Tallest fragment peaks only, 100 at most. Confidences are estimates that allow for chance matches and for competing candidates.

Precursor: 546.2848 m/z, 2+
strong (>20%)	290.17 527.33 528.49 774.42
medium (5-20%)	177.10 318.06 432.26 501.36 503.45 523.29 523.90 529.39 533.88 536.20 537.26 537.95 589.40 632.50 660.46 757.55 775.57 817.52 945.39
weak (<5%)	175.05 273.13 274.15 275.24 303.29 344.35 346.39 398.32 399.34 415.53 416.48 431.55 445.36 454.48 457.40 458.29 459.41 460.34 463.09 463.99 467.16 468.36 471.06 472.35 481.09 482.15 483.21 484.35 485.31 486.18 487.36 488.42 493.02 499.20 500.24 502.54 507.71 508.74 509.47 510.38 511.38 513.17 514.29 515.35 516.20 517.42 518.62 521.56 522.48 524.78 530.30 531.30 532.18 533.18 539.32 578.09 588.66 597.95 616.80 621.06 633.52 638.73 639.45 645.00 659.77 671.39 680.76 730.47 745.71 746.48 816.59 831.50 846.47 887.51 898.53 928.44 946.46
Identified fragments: a1 (177.10) | a2 (290.17) | b3 (432.26) | y4 (460.34) | b4 (503.45) | parent-H2O²⁺ (537.26) | y5 (589.40) | b5 (632.50) | b5 M+1 (633.52) | y6 (660.46) | b6 (746.48) | y7 (774.42) | y7 M+1 (775.57) | b7 (817.52) | y8 (887.51)
Sequences that fit:
1) (cam)-FLNAENAQK (confidence 70%)

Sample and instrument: The sample originates from Mus musculus. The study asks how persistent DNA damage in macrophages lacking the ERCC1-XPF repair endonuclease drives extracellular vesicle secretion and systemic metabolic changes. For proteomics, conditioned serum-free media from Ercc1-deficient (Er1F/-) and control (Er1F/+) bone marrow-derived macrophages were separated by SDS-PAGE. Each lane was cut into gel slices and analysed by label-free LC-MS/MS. Sample conditions: run type: fraction series; material: bone marrow-derived macrophage conditioned medium; medium: serum-free medium; time: 24 hours culture; extract: SDS-PAGE gel slices, in-gel trypsin digest. The protease used was trypsin. Instrument for these spectra: LTQ Orbitrap. Low-resolution MS/MS; allow 0.5 m/z on fragment masses.